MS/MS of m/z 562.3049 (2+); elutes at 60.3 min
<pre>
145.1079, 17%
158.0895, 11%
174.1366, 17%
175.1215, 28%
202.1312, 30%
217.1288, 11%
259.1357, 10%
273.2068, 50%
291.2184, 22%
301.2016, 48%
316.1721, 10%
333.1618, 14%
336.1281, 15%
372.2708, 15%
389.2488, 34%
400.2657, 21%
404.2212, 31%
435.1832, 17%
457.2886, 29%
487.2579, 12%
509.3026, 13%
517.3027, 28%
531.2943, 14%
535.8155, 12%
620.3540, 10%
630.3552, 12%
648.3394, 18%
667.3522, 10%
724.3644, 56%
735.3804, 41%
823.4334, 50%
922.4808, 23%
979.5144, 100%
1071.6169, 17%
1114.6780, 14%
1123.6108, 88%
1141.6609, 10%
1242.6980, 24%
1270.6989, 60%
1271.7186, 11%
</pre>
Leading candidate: [iTRAQ4plex]-GVVGYDLTR
Est. probability: 0.99
Molecular formula: C47[13C]3H82N13[15N]O15
Theoretical neutral mass: 1122.6155 Da
Precursor error: -18.0 ppm
Intensity explained: 47%
Bonds covered: 7 of 8
Precursor neutral mass: 1122.595 Da
Peaks accounted for: intact tag = 145.1079, y1-NH3 = 158.0895, a1 = 174.1366, y1 = 175.1215, b1 = 202.1312, y2-NH3 = 259.1357, a2 = 273.2068, b2 = 301.2016, a3 = 372.2708, y3 = 389.2488, b3 = 400.2657, b4 = 457.2886, y4-NH3 = 487.2579, b5 = 620.3540, y5 = 667.3522, y6 = 724.3644, b6 = 735.3804, y7 = 823.4334

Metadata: Organism: Acidithiobacillus ferrooxidans ATCC 53993. Recorded for this sample: strain: ATCC 53993; material: cells; itraq mix: control (114), adapted to 100 mM CdSO4 (115), 60 min shock in 75 mM CdSO4 (116). Enzyme used for proteolysis: trypsin. What were the spectra measured on? TripleTOF 5600.